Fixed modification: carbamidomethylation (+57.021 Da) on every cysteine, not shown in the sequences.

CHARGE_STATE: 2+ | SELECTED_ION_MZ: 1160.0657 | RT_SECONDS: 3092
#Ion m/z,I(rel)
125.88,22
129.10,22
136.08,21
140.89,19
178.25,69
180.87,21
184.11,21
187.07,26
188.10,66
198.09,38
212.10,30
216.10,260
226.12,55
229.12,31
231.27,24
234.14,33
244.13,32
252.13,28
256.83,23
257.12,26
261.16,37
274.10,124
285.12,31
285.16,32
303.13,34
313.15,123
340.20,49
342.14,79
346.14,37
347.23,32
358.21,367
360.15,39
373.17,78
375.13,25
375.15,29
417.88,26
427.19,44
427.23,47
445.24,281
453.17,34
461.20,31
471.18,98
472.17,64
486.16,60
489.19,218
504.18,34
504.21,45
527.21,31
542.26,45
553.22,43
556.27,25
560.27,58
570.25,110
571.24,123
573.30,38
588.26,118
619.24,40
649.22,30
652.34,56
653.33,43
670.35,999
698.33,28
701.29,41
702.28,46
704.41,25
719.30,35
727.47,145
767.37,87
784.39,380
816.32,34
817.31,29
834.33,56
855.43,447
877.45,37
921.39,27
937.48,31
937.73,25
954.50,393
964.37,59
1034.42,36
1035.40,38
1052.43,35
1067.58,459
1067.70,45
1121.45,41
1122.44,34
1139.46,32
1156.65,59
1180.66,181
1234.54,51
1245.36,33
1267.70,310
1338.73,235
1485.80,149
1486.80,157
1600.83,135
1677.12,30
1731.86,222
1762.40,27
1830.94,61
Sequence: NTSGEVMDFASIIVANPQSPNK
Chance of being right: 99%
Precursor mass error: -1.9 ppm
Explained intensity: 86%
Bond coverage: 19 of 21
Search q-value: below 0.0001
Neutral mass: 2318.117 Da
Fragment assignments:
* 129.10 = y1-H2O
* 184.11 = internal-NP-CO
* 187.07 = internal-GE
* 188.10 = a2
* 198.09 = b2-H2O
* 212.10 = internal-NP
* 216.10 = b2
* 226.12 = internal-PQ
* 229.12 = internal-EV
* 244.13 = y2-NH3
* 261.16 = y2
* 274.10 = internal-SGE
* 285.12 = b3-H2O
* 285.16 = internal-VAN
* 303.13 = b3
* 313.15 = internal-PQS
* 340.20 = y3-H2O
* 342.14 = b4-H2O
* 346.14 = internal-VMD
* 358.21 = y3
* 360.15 = b4
* 373.17 = internal-SGEV
* 427.19 = internal-NPQS
* 427.23 = y4-H2O
* 445.24 = y4
* 461.20 = a5
* 471.18 = b5-H2O
* 472.17 = b5-NH3
* 489.19 = b5
* 556.27 = y5-NH3
* 560.27 = a6
* 570.25 = b6-H2O
* 571.24 = b6-NH3
* 573.30 = y5
* 588.26 = b6
* 652.34 = y6-H2O
* 653.33 = y6-NH3
* 670.35 = y6
* 701.29 = b7-H2O
* 702.28 = b7-NH3
* 719.30 = b7
* 767.37 = y7-NH3
* 784.39 = y7
* 816.32 = b8-H2O
* 817.31 = b8-NH3
* 834.33 = b8
* 855.43 = y8
* 937.48 = y9-NH3
* 954.50 = y9
* 964.37 = b9-NH3
* 1034.42 = b10-H2O
* 1035.40 = b10-NH3
* 1052.43 = b10
* 1067.58 = y10
* 1121.45 = b11-H2O
* 1122.44 = b11-NH3
* 1139.46 = b11
* 1180.66 = y11
* 1234.54 = b12-H2O
* 1267.70 = y12
* 1338.73 = y13
* 1485.80 = y14
* 1486.80 = y14 isotope
* 1600.83 = y15
* 1731.86 = y16
* 1830.94 = y17

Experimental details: The sample is from Prevotella intermedia ATCC 25611 = DSM 20706. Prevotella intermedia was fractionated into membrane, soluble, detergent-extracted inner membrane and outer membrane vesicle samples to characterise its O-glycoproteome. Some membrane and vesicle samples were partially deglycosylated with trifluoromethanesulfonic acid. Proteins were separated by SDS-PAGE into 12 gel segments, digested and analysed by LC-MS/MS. Recorded for this sample: strain: ATCC 25611. Proteolysis was carried out with trypsin. Source instrument: Orbitrap Fusion Lumos.